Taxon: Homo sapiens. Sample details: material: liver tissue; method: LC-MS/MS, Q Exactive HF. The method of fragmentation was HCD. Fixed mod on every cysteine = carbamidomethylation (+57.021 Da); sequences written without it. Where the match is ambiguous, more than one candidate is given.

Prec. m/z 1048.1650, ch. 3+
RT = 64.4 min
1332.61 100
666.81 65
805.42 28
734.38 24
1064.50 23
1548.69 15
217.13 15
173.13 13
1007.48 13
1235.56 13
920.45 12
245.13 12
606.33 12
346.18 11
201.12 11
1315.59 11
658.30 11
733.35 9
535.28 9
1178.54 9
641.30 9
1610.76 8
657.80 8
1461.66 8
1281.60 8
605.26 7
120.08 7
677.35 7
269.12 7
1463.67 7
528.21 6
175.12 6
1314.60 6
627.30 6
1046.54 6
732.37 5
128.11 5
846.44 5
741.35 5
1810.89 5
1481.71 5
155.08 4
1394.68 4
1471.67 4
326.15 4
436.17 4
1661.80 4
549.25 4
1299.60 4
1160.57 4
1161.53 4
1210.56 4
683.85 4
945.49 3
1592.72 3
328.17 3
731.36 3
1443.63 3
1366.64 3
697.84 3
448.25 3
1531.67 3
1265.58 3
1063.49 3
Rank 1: VTPFTSGDKIGCFALSEPGNGSDAGAASTTAR
Reliability: 99%
Mods: only the fixed ones
Calculated mass: 3141.4673 Da
Intensity explained: 84%
Backbone bonds with an ion: 18 of 31
Source protein: Short-chain specific acyl-CoA dehydrogenase, mitochondrial (ACADS, P16219)
Protein's organism: Homo sapiens
Order not shown by the fragments: V1-T2, P3-I10, G11-A14, T29-A31
Matched peaks: 120.08 Imm-F; 155.08 internal PG; 173.13 a2; 175.12 y1; 201.12 b2; 217.13 internal PF-CO; 245.13 internal PF; 269.12 internal PGN; 326.15 internal PGNG; 328.17 internal TPF-H2O; 346.18 internal TPF; 436.17 internal GCFA; 448.25 y4; 528.21 internal PGNGSD; 535.28 y5; 605.26 internal PFTSGD; 606.33 y6; 657.80 y15-H2O 2+; 658.30 y15-NH3 2+; 666.81 y15 2+; 677.35 y7; 732.37 b14-H2O 2+; 734.38 y8; 741.35 b14 2+; 805.42 y9; 920.45 y10; 1007.48 y11; 1046.54 b10; 1064.50 y12; 1161.53 y13-NH3; 1178.54 y13; 1235.56 y14; 1314.60 y15-H2O; 1315.59 y15-NH3; 1332.61 y15; 1443.63 y16-H2O; 1461.66 y16; 1471.67 y30 2+; 1481.71 b14; 1531.67 y17-NH3; 1548.69 y17; 1661.80 y18; 1810.89 b17